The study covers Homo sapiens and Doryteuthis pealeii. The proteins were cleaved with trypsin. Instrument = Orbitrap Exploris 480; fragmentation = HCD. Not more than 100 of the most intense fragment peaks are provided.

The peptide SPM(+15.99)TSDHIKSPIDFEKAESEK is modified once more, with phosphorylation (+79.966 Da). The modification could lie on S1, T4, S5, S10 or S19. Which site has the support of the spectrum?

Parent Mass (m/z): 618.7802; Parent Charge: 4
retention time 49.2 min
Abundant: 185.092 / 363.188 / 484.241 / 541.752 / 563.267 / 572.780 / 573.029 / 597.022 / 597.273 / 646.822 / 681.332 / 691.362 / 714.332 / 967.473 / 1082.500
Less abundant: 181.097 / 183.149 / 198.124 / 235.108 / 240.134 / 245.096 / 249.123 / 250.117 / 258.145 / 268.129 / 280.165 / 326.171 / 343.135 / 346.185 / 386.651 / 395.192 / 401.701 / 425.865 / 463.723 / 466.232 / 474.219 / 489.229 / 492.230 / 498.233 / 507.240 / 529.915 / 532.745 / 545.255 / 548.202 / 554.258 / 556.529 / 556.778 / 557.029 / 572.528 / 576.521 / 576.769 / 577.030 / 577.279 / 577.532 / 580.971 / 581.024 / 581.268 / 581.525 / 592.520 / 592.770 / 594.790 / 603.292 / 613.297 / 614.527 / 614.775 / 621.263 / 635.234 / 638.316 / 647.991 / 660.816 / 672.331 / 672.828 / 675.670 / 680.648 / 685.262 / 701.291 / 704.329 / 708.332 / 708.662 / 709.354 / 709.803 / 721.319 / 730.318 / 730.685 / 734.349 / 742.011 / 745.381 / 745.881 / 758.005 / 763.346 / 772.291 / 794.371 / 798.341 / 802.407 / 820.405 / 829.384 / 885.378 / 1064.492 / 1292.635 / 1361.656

Ion evidence (y15+++ at 613.297, b6 at 635.234 and b7 at 772.291) fits S10, not S5. Supporting ion data: y15+++ at 613.297, b6 at 635.234 and b7 at 772.291. Fit: S10, not T4. The evidence from b2 at 185.092, y18+++ at 714.332 and b7 at 772.291 fits S10 and not S1. The location is S10: SPM(+15.99)TSDHIKS(+79.97)PIDFEKAESEK.

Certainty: very high
Labelled peaks:
597.27,y20++++ isotope
563.27,y5
597.02,y20++++
484.24,y8++
646.82,y11++
691.36,y6
681.33,y12-H3PO4++
185.09,b2
1082.50,y9
363.19,y3
967.47,y8
541.75,y9++
714.33,y18+++
820.41,y7
745.88,y13-H3PO4++ isotope
346.19,y6++
745.38,y13-H3PO4++
492.23,y4
772.29,b7
1292.64,y11
613.30,y15+++
685.26,internal PM(+15.99)TSDH
635.23,b6
763.35,y19+++
245.10,internal PM(+15.99)
386.65,b7++
326.17,internal PID
258.15,y2-H2O
794.37,y13++
730.32,y12++
498.23,b9-H2O++
507.24,b9++
548.20,internal PM(+15.99)TSD
1064.49,y9-H2O
680.65,y17+++
529.92,y13+++
614.78,prec-NH3++++ isotope
614.53,prec-NH3++++
885.38,b8
721.32,y12-H2O++
401.70,y7-H2O++
704.33,b13-H3PO4++
474.22,y4-H2O
268.13,b3-CH4SO
545.26,y5-H2O
532.75,y9-H2O++
1361.66,y12-H3PO4